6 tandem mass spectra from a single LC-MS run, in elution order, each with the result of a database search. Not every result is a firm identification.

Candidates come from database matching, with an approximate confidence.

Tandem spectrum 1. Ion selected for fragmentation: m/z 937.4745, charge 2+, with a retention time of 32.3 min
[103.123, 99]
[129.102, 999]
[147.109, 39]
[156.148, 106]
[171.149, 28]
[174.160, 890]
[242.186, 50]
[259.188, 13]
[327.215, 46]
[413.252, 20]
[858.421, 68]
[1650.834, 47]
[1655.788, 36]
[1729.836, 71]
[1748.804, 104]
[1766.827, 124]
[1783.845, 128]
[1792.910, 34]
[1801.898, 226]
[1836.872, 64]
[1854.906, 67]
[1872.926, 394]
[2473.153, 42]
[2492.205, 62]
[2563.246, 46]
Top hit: no confident match

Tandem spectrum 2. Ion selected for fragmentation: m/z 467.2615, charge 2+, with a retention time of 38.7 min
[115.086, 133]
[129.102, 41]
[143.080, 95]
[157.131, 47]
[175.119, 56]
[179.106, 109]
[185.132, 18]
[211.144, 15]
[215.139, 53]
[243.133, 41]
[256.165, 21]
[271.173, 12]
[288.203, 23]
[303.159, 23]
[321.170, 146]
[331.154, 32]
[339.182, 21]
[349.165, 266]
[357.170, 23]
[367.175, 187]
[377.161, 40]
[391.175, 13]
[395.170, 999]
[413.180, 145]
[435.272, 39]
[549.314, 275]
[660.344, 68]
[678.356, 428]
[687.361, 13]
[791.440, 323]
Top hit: AALENFLR - high
Explained intensity: 40%; Cleavages seen: 6 of 7; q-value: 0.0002
Annotated peaks: 175.119 (y1), 288.203 (y2), 435.272 (y3), 549.314 (y4), 678.356 (y5), 791.440 (y6), 143.080 (b2), 256.165 (b3), 271.173 (y2-NH3), 660.344 (y5-H2O), 115.086 (a2)

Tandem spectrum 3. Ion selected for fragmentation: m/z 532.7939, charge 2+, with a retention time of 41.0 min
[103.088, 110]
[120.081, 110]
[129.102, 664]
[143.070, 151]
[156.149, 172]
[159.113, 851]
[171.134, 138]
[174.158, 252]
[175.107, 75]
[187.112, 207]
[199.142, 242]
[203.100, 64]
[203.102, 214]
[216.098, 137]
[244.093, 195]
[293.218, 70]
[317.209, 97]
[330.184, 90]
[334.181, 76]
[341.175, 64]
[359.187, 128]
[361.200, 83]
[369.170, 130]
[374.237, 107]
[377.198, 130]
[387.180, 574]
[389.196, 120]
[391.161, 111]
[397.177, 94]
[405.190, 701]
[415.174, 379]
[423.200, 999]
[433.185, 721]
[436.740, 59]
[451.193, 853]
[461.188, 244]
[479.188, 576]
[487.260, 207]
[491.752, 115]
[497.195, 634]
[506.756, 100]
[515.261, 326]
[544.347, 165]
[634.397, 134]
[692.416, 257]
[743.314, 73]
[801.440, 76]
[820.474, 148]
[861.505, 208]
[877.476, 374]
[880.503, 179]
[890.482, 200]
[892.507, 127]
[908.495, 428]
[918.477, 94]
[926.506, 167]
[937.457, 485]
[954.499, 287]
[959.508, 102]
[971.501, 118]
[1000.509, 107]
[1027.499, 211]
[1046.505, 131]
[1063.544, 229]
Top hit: no confident match

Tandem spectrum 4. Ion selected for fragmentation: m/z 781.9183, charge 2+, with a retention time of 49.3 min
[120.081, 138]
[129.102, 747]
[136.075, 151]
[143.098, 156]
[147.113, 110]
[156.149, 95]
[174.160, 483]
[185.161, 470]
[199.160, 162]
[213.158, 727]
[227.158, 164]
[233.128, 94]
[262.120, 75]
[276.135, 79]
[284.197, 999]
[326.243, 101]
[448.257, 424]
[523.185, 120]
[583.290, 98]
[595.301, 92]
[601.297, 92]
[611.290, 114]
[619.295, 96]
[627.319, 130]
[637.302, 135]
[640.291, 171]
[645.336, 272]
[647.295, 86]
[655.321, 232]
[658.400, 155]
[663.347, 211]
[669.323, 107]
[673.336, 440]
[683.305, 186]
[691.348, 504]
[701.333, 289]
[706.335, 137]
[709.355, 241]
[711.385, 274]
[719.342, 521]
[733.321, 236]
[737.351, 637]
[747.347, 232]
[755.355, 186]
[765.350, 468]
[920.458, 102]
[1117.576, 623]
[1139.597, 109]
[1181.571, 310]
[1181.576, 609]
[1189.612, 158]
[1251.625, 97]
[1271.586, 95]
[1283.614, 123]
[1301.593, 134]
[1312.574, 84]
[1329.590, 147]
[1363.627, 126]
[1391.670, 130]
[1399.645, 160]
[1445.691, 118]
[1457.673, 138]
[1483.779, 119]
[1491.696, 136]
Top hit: VIAVPYDM[Oxidation]PIPGFK - fairly high
Explained intensity: 29%; Cleavages seen: 6 of 13; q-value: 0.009
Annotated peaks: 147.113 (y1), 448.257 (y4), 658.400 (y6), 920.458 (y8), 213.158 (b2), 284.197 (b3), 129.102 (y1-H2O), 185.161 (a2), 523.185 (int PYDM[Oxidation]), 733.321 (int PYDM[Oxidation]PI), 120.081 (imm. F), 136.075 (imm. Y)

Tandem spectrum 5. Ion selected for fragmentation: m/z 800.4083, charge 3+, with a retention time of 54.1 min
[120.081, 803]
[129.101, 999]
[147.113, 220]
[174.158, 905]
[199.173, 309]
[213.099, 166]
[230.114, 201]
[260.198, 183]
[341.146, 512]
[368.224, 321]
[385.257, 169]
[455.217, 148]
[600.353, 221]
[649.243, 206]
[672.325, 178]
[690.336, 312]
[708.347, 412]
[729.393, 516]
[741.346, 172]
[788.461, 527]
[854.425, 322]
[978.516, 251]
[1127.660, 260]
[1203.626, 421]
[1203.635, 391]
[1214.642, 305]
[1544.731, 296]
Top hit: no peptide assigned

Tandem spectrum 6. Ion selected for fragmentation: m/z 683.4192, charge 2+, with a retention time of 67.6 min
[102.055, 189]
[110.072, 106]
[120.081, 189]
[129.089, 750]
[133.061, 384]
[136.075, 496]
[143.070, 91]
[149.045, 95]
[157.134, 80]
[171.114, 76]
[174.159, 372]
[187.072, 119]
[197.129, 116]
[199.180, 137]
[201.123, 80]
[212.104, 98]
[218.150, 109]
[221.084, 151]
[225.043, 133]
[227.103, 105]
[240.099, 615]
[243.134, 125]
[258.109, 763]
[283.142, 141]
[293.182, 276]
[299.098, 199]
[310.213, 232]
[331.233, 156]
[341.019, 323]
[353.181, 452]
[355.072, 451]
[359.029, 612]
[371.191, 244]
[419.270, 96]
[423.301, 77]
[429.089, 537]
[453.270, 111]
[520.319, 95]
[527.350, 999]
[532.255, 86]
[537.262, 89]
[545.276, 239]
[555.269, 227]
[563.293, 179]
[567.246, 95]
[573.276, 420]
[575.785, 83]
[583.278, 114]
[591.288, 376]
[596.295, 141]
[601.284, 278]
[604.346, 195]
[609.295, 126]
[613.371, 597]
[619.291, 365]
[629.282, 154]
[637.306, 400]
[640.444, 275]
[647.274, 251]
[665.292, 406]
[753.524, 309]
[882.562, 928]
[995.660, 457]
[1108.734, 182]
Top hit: EQLIEILPVLAK - high
Explained intensity: 36%; Cleavages seen: 8 of 11; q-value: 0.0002
Annotated peaks: 218.150 (y2), 331.233 (y3), 527.350 (y5), 640.444 (y6), 753.524 (y7), 882.562 (y8), 995.660 (y9), 1108.734 (y10), 258.109 (b2), 371.191 (b3), 201.123 (y2-NH3), 240.099 (b2-H2O), 353.181 (b3-H2O), 596.295 (b5-NH3), 102.055 (a1), 310.213 (int LPV), 453.270 (int EILP)

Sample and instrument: Peptides were produced with trypsin as the protease.